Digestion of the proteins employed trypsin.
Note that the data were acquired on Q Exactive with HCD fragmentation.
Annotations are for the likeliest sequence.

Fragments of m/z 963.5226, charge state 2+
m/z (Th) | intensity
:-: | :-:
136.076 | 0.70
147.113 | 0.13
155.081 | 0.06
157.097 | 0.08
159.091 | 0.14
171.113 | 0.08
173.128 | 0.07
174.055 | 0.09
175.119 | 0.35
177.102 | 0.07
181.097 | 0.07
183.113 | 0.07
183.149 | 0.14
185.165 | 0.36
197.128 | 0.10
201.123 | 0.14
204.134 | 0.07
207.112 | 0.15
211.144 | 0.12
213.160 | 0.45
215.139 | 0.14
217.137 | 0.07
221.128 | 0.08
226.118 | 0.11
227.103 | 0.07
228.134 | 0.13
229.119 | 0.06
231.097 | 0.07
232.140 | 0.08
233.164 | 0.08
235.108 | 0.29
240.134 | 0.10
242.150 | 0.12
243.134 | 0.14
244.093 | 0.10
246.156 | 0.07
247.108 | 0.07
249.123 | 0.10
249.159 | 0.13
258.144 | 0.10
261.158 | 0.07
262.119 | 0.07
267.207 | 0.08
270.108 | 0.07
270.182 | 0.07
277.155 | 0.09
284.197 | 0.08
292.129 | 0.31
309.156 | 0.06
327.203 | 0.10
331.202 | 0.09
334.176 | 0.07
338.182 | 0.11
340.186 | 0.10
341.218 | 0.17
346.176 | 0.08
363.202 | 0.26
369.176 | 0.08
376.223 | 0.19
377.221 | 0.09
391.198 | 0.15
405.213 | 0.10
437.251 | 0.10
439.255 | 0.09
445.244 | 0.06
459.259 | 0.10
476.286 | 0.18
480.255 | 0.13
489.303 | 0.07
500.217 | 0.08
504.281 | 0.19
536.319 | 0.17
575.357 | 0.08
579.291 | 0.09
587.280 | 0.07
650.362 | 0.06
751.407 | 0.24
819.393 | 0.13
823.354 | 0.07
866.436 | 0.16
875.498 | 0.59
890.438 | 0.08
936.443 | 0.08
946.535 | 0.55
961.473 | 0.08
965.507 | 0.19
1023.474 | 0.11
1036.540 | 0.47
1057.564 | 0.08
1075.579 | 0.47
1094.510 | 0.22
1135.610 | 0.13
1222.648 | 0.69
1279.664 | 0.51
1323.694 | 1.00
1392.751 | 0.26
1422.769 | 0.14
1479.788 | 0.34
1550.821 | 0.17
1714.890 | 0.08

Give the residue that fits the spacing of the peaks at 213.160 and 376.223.
The spacing of 163.063 matches tyrosine (Y), whose residue mass is 163.063.

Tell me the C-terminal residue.
The residue is arginine (R).

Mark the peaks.
175.119 = y1+ +R; 338.182 = y2+ +Y; 437.251 = y3+ +V; 536.319 = y4+ +V; 875.498 = y7+ +PIE; 946.535 = y8+ +A; 1075.579 = y9+ +E; 1222.648 = y10+ +F; 1323.694 = y11+ +T; 1422.769 = y12+ +V; 1479.788 = y13+ +G; 1550.821 = y14+ +A; 213.160 = b2+ +LV; 376.223 = b3+ +Y; 504.281 = b5+ +AG; 1057.564 = y9-H2O+; 185.165 = a2+; 476.286 = a5+; 157.097 = internal-GV; 173.128 = internal-VT-CO; 183.113 = internal-VT-H2O; 183.149 = internal-PI-CO; 201.123 = internal-VT; 207.112 = internal-YA-CO; 211.144 = internal-PI; 215.139 = internal-IE-CO; 221.128 = internal-TF-CO; 228.134 = internal-AGV; 229.119 = internal-EV; 235.108 = internal-YA; 240.134 = internal-GVT-H2O; 243.134 = internal-IE; 249.123 = internal-TF; 258.144 = internal-GVT; 292.129 = internal-YAG; 334.176 = internal-VYA; 340.186 = internal-PIE; 391.198 = internal-VYAG; 405.213 = internal-GVTF; 439.255 = internal-PIEV; 136.076 = Y immonium

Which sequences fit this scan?
LVYAGVTFEAPIEVVYR (prob. 99%)

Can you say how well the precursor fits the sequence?
The error is +0.4 ppm relative to the theoretical m/z of 963.5222.

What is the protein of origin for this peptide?
Ribosomal RNA large subunit methyltransferase K/L (rlmL, B6ELD3), residues 30 to 46.